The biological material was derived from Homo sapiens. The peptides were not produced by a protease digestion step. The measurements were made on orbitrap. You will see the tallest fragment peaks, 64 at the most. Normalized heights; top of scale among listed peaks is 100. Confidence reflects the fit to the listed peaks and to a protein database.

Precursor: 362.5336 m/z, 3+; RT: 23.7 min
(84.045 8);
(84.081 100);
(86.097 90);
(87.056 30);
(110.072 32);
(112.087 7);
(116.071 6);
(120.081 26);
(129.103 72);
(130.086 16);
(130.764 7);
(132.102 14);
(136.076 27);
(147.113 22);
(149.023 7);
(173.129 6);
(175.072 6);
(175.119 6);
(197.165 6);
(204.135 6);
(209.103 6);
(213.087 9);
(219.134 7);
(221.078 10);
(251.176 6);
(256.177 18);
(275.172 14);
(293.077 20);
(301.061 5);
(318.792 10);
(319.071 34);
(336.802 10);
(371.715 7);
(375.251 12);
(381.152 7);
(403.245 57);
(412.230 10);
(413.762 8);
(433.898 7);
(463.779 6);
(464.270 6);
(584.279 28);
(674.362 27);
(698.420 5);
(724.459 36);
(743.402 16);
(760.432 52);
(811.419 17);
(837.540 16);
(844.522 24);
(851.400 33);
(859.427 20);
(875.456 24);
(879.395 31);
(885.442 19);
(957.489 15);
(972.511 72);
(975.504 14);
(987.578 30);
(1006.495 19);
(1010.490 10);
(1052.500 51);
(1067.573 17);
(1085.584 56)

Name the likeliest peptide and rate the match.
RVFVGDHAGK
Match probability: 99%
Not ruled out: none found

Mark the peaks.
84.081 = Imm-K-NH3, 110.072 = Imm-H, 112.087 = Imm-R-NH3, 120.081 = b2-NH3++, 129.103 = y1-H2O, 130.086 = y1-NH3, 147.113 = y1, 204.135 = y2, 256.177 = b2, 275.172 = y3, 375.251 = a3, 381.152 = internal GDHA, 403.245 = b3, 412.230 = y4, 584.279 = y6, 674.362 = b6, 811.419 = b7, 1085.584 = prec

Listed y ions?
y1, y2, y3, y4 and y6.

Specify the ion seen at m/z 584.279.
The peak at m/z 584.279 is y6: the last 6 residues (GDHAGK), charge 1+.

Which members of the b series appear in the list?
b2, b3, b6 and b7.

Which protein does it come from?
BLOC-2 complex member HPS5 (HPS5, Q9UPZ3), residues 137 to 146.